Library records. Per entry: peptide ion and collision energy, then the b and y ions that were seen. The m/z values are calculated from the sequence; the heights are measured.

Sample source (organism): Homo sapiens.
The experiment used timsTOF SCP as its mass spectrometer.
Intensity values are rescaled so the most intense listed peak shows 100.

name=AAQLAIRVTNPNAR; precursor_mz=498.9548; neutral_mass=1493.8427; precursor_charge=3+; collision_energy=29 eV
    229.13=14.1 = y4(2+)
    271.14=27.9 = b3
    360.20=25.0 = y3
    384.22=14.9 = b4
    455.26=21.0 = b5
    457.25=25.7 = y4
    464.26=23.2 = y8(2+)
    520.80=35.5 = y9(2+)
    556.32=100.0 = y10(2+)
    568.33=13.4 = b11(2+)
    571.29=22.1 = y5
    612.86=96.4 = y11(2+)
    660.87=33.0 = b13(2+)
    672.34=27.9 = y6
    676.89=43.1 = y12(2+)
    712.41=23.2 = y13(2+)
    724.45=18.1 = b7
    771.41=27.2 = y7
    924.56=30.1 = b9

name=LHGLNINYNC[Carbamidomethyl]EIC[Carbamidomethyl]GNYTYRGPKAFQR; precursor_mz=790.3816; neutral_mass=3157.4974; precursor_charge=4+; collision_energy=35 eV
    251.15=68.7 = b2
    303.18=52.7 = y2
    308.17=39.7 = b3
    381.72=37.4 = b7(2+)
    421.26=53.4 = b4
    450.25=32.8 = y3
    463.25=32.8 = b8(2+)
    521.28=48.1 = y4
    535.30=30.5 = b5
    600.28=42.0 = b10(2+)
    612.34=42.7 = y10(2+)
    648.38=68.7 = b6
    649.38=40.5 = y5
    664.81=47.3 = b11(2+)
    693.87=49.6 = y11(2+)
    746.43=15.3 = y6
    750.89=30.5 = y12(2+)
    762.43=47.3 = b7
    779.40=100.0 = y13(2+)
    801.36=24.4 = b13(2+)
    803.45=15.3 = y7
    859.41=57.3 = y14(2+)
    915.96=58.8 = y15(2+)
    925.49=39.7 = b8
    1039.53=7.6 = b9
    1256.07=64.9 = y20(2+)
    1328.61=25.2 = b11

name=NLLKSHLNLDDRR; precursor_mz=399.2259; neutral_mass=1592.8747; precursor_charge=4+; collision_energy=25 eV
    223.63=32.1 = y3(2+)
    331.22=32.8 = y2
    341.22=32.8 = b3
    394.70=100.0 = y6(2+)
    446.25=58.0 = y3
    451.25=51.9 = y7(2+)
    519.78=43.5 = y8(2+)
    563.29=45.8 = y9(2+)
    627.34=31.3 = y10(2+)
    632.34=29.0 = b11(2+)
    683.88=48.9 = y11(2+)
    693.40=16.0 = b6
    788.40=44.3 = y6
    1038.54=31.3 = y8